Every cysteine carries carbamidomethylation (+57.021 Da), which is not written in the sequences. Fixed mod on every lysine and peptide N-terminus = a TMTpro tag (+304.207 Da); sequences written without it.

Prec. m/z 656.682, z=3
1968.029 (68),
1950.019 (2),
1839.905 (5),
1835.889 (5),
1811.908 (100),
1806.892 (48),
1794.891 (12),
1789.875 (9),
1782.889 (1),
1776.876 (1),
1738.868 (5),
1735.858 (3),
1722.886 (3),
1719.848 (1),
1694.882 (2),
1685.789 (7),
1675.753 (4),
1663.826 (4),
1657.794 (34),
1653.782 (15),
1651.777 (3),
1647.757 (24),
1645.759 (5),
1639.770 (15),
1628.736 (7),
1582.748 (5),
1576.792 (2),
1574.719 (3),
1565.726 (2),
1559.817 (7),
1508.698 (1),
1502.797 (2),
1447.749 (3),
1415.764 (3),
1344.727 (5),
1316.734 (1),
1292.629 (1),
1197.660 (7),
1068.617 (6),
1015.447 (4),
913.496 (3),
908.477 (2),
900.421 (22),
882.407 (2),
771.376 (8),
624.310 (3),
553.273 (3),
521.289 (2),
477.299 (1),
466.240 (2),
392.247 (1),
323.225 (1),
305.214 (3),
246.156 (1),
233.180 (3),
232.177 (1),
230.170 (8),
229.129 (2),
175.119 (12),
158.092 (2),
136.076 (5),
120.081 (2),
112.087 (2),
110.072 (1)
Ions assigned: 112.09 = imm(R-17) | 120.08 = imm(F) | 136.08 = imm(Y) | 158.09 = y1-17 | 175.12 = y1 | 229.13 = y2-17 | 246.16 = y2 | 305.21 = intact tag | 392.25 = b1 | 466.24 = y4 | 477.30 = b3^2 | 521.29 = b2 | 553.27 = y5 | 624.31 = y6 | 771.38 = y7 | 882.41 = y8-18 | 900.42 = y8 | 1015.45 = y9 | 1068.62 = b4 | 1197.66 = b5 | 1316.73 = a6 | 1344.73 = b6 | 1415.76 = b7 | 1447.75 = y10 | 1502.80 = b8 | 1559.82 = b9 | 1576.79 = y11 | 1694.88 = a10 | 1722.89 = b10 | 1968.03 = prec
Peptide candidates: {"SEKDEFASGYAR": "very high"}
PTMs: only the fixed ones; Formula: C74[13C]14H136N18[15N]4O28; Calculated mass: 1967.0246 Da; Cleavages seen: 11 of 11; Protein match: Obscurin-like (LOC103049927, A0A9F5IZZ2); Protein positions: 2670-2681; Species: Python bivittatus; Measured neutral mass: 1967.024 Da

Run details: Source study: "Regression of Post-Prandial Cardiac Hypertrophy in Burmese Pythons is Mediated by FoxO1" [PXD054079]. Biological source: Python bivittatus. The sample: material: heart ventricle tissue; mixed: pooled feeding timepoints (TMT multiplex). The protein sample was treated with trypsin for digestion. The mass spectrometer was Q Exactive HF-X. Fragment m/z values are singly charged equivalents where a charge could be assigned, and as recorded otherwise.